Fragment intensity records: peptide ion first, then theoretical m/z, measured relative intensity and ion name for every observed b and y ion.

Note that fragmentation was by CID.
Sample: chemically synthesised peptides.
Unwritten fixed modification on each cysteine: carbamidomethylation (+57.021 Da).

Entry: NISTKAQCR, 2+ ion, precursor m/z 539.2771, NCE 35
850.420;100 (y7)
425.714;98 (y7 2+)
534.245;46 (y4)
763.388;33 (y6)
662.340;28 (y5)
228.134;23 (b2)
463.208;19 (y3)
482.256;15 (y8 2+)
331.674;9 (y5 2+)
335.150;7 (y2)
382.198;6 (y6 2+)
615.346;6 (b6)
315.166;5 (b3)
175.119;3 (y1)
416.214;2 (b4)
452.221;2 (b8 2+)
743.405;2 (b7)
903.435;2 (b8)
544.309;1 (b5)

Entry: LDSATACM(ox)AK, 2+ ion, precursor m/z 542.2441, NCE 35
697.301;100 (y6)
855.370;70 (y8)
596.253;61 (y5)
525.216;46 (y4)
229.118;25 (b2)
428.189;20 (y8 2+)
768.338;20 (y7)
488.235;13 (b5)
316.150;10 (b3)
387.187;10 (b4)
559.272;10 (b6)
970.397;8 (y9)
298.630;7 (y5 2+)
365.185;7 (y3)
937.375;6 (b9)
349.154;3 (y6 2+)
485.702;3 (y9 2+)
218.150;2 (y2)
719.303;2 (b7)
866.338;2 (b8)

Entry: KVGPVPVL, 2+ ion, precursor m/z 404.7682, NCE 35
677.434;100 (b7)
481.313;91 (b5)
328.223;78 (y3)
339.221;27 (b7 2+)
132.102;24 (y1)
289.687;24 (b6 2+)
581.366;8 (y6)
382.245;5 (b4)
228.171;4 (b2)
578.366;4 (b6)
231.170;3 (y2)
524.344;2 (y5)
285.192;1 (b3)

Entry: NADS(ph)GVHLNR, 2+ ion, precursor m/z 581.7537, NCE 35
524.732;100 (y9 2+)
539.305;55 (y4)
402.246;20 (y3)
695.395;14 (y6)
289.162;13 (y2)
489.214;12 (y8 2+)
525.134;11 (b5)
431.700;10 (y7 2+)
977.420;9 (y8)
862.393;8 (y7)
761.261;6 (b7)
874.345;6 (b8)
175.119;5 (y1)
624.203;4 (b6)
638.373;4 (y5)
988.388;4 (b9)
186.087;3 (b2)
301.114;3 (b3)
468.113;3 (b4)
494.698;2 (b9 2+)
381.134;1 (b7 2+)

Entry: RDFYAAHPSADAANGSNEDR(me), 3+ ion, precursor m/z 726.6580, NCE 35
861.400;100 (b7)
659.287;91 (y13 2+)
616.278;56 (b11 2+)
687.315;37 (b13 2+)
651.797;33 (b12 2+)
805.344;32 (y7)
431.204;28 (b7 2+)
691.301;28 (y6)
876.381;28 (y8)
947.418;28 (y9)
1317.567;21 (y13)
995.420;18 (b19 2+)
744.337;14 (b14 2+)
937.906;14 (b18 2+)
1062.445;13 (y10)
653.304;12 (b5)
1133.482;12 (y11)
523.246;8 (b9 2+)
558.765;7 (b10 2+)
634.279;7 (y5)
547.247;6 (y4)
582.267;6 (b4)
772.847;6 (b15 2+)
304.162;5 (y2)
1220.514;5 (y12)
953.919;4 (y18 2+)
479.730;3 (b8 2+)
610.761;3 (y12 2+)
816.363;3 (b16 2+)
1045.485;3 (b9)
272.135;2 (b2)
567.245;2 (y11 2+)
763.335;2 (y15 2+)
798.854;2 (y16 2+)
873.385;2 (b17 2+)
1011.433;2 (y19 2+)
1231.549;2 (b11)
327.156;1 (b5 2+)
419.204;1 (b3)
433.204;1 (y3)
438.694;1 (y8 2+)
880.385;1 (y17 2+)
1116.522;1 (b10)

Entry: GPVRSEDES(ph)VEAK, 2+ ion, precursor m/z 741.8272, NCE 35
626.326;100 (b6)
668.774;69 (b12 2+)
1265.505;69 (b11)
870.395;51 (b8)
1336.542;43 (b12)
446.261;41 (y4)
613.259;38 (y5)
347.193;35 (y3)
410.251;32 (b4)
218.150;31 (y2)
713.317;31 (y12 2+)
615.256;20 (y10 2+)
1136.462;19 (b10)
664.790;17 (y11 2+)
633.256;15 (b11 2+)
1073.403;13 (y9)
857.329;12 (y7)
497.283;11 (b5)
429.168;9 (y7 2+)
254.150;5 (b3)
986.371;5 (y8)
1037.394;5 (b9)
519.200;3 (b9 2+)
537.205;2 (y9 2+)
1229.505;2 (y10)
371.180;1 (b7 2+)
493.689;1 (y8 2+)

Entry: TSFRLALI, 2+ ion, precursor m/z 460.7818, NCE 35
789.462;100 (b7)
395.235;65 (b7 2+)
676.378;64 (b6)
245.186;36 (y2)
732.477;35 (y6)
429.307;15 (y4)
189.087;11 (b2)
605.341;11 (b5)
338.692;7 (b6 2+)
492.257;6 (b4)
132.102;5 (y1)
585.408;5 (y5)
246.632;3 (b4 2+)
316.223;3 (y3)
366.742;2 (y6 2+)
819.509;2 (y7)
410.258;1 (y7 2+)

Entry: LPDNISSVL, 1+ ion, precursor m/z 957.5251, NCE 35
826.430;100 (b8)
553.298;44 (b5)
440.214;35 (b4)
727.362;14 (b7)
640.330;13 (b6)
844.441;9 (y8)
326.171;2 (b3)
518.318;2 (y5)
632.361;2 (y6)

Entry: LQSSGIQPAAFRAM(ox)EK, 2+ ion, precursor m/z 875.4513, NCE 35
1036.524;100 (y9)
754.880;31 (y14 2+)
1164.583;29 (y10)
714.378;12 (b7)
797.397;12 (y6)
1100.573;12 (b11)
811.431;11 (b8)
586.320;10 (b6)
1508.753;9 (y14)
650.329;7 (y5)
802.398;7 (b15 2+)
1256.675;6 (b12)
473.235;5 (b5)
667.848;5 (y12 2+)
711.364;5 (y13 2+)
1334.688;5 (y12)
868.435;4 (y7)
953.505;4 (b10)
1277.667;4 (y11)
494.228;3 (y4)
818.909;3 (y15 2+)
939.472;3 (y8)
1327.712;3 (b13)
1421.721;3 (y13)
1474.747;3 (b14)
329.182;2 (b3)
423.191;2 (y3)
518.766;2 (y9 2+)
737.877;2 (b14 2+)
639.337;1 (y11 2+)
1603.790;1 (b15)

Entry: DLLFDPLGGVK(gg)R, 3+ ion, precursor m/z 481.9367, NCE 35
608.346;100 (y10 2+)
551.804;73 (y9 2+)
229.118;15 (b2)
342.202;9 (b3)
420.756;7 (y7 2+)
630.368;3 (y5)
417.257;2 (y2)

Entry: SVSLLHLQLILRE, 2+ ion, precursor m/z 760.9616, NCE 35
687.435;100 (b12 2+)
1021.615;58 (y8)
884.556;38 (y7)
667.911;29 (y11 2+)
771.472;22 (y6)
637.367;19 (b6)
717.446;19 (y12 2+)
643.414;18 (y5)
1134.699;18 (y9)
511.311;15 (y8 2+)
991.594;12 (b9)
1104.678;11 (b10)
624.395;10 (y10 2+)
530.330;9 (y4)
417.246;8 (y3)
500.308;8 (b5)
567.853;8 (y9 2+)
878.509;8 (b8)
750.451;6 (b7)
1217.762;5 (b11)
304.162;4 (y2)
609.384;4 (b11 2+)
1334.815;4 (y11)
387.224;2 (b4)
274.140;1 (b3)
386.240;1 (y6 2+)
552.842;1 (b10 2+)
1247.783;1 (y10)

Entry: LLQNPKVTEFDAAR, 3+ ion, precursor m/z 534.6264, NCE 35
624.323;100 (y11 2+)
688.352;20 (y12 2+)
355.234;15 (b3)
579.289;13 (y5)
227.175;10 (b2)
432.220;8 (y4)
405.193;7 (y7 2+)
708.331;6 (y6)
512.295;4 (b9 2+)
809.379;4 (y7)
317.193;3 (y3)
447.774;3 (b8 2+)
454.727;3 (y8 2+)
744.894;3 (y13 2+)
793.493;3 (b7)
290.148;2 (y5 2+)
643.343;2 (b11 2+)
694.425;2 (b6)
246.156;1 (y2)
397.250;1 (b7 2+)